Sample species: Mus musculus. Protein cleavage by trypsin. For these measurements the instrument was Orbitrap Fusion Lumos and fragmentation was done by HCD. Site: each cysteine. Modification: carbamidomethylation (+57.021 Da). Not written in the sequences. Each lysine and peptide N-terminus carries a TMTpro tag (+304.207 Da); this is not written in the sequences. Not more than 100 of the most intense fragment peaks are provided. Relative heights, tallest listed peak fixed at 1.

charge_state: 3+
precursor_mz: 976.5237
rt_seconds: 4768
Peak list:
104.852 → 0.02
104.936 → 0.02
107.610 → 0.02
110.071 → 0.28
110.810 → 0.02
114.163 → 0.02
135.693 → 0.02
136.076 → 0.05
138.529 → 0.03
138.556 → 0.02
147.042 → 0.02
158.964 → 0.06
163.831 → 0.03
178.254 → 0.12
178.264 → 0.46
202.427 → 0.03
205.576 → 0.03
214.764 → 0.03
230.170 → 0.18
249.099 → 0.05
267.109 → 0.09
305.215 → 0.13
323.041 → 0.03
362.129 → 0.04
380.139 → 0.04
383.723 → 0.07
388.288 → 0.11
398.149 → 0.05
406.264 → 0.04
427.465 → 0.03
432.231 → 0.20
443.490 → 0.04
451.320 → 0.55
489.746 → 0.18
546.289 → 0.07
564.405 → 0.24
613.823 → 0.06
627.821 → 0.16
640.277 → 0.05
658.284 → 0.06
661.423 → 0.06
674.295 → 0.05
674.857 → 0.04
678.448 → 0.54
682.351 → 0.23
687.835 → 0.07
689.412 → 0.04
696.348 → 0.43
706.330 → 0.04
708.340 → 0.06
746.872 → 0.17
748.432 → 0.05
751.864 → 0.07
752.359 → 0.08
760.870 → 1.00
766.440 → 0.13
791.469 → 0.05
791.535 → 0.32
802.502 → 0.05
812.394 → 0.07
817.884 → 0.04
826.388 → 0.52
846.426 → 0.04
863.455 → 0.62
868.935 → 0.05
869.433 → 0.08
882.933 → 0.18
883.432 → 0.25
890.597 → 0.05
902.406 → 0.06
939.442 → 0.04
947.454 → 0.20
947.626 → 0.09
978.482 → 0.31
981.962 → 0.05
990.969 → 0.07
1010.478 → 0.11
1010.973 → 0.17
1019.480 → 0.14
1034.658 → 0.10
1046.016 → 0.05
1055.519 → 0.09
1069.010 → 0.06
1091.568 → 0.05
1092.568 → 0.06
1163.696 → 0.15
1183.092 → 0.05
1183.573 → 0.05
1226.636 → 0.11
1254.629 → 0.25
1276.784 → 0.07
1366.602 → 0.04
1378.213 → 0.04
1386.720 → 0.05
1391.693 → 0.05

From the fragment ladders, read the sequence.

With m/z 976.5237 and charge 3+, the precursor has a neutral mass of 2926.549 Da.

y ions: C-terminus first, starting mass water plus a proton (19.018):
y1 451.320: +432.302 = K(+304.21)
y2 564.405: +113.085 = L/I
y3 678.448: +114.043 = N
y4 791.535: +113.087 = L/I
y5 890.597: +99.062 = V
y6 947.626: +57.029 = G
y7 1034.658: +87.032 = S
y8 1163.696: +129.038 = E
y9 1276.784: +113.088 = L/I
From the last y ion to the whole peptide (MH+): 1650.77 = a stretch that the mass alone does not identify

Here is the b series, read from the N-terminus and starting from a proton (1.007):
b1 406.264: +405.257 = T with the terminal +304.21
b? 748.432: +342.168 = perhaps R + W (order unknown)
b? 863.455: +115.023 = tentatively D
b? 978.482: +115.027 = D
b? 1091.568: +113.086 = L/I
b? 1254.629: +163.061 = Y
b? 1391.693: +137.064 = H

b 1391.693 plus y 1276.784 differs from the neutral mass plus two protons by 260.09 = perhaps E + M (order unknown)

From these steps alone: T(342.168 Da)(115.023 Da)DLYH(260.09 Da)LESGVLNLK. Any L could be I.

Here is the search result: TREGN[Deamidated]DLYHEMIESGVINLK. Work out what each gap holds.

Gap 342.168 -> REG (342.165)
Gap 115.023 -> N[Deamidated] (115.027)
Gap 260.09 -> EM (260.083)
Its calculated mass is 2926.536 Da, and the precursor gives 2926.549.

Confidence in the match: 99%
Peaks accounted for: 451.32 (y1 +K) | 564.41 (y2 +L) | 678.45 (y3 +N) | 791.54 (y4 +I) | 890.60 (y5 +V) | 947.63 (y6 +G) | 1034.66 (y7 +S) | 1163.70 (y8 +E) | 1276.78 (y9 +I) | 406.26 (b1 +T) | 748.43 (b4 +REG) | 863.46 (b5 +N[Deamidated]) | 432.23 (b5++) | 978.48 (b6 +D) | 489.75 (b6++) | 1091.57 (b7 +L) | 546.29 (b7++) | 1254.63 (b8 +Y) | 627.82 (b8++) | 1391.69 (b9 +H) | 696.35 (b9++) | 760.87 (b10++ +E) | 826.39 (b11++ +M) | 882.93 (b12++ +I) | 947.45 (b13++ +E) | 990.97 (b14++ +S) | 1019.48 (b15++ +G) | 1069.01 (b16++ +V) | 661.42 (y3-NH3) | 846.43 (b5-NH3) | 687.84 (b9-NH3++) | 751.86 (b10-H2O++) | 752.36 (b10-NH3++) | 817.88 (b11-NH3++) | 981.96 (b14-H2O++) | 1010.48 (b15-H2O++) | 1010.97 (b15-NH3++) | 1226.64 (a8) | 249.10 (HE-H2O internal) | 267.11 (HE internal) | 380.14 (HEM-H2O internal) | 398.15 (HEM internal) | 110.07 (Imm-H) | 136.08 (Imm-Y) | 305.22 (intact tag) | 883.43 (b12++ isotope) | 1092.57 (b7 isotope)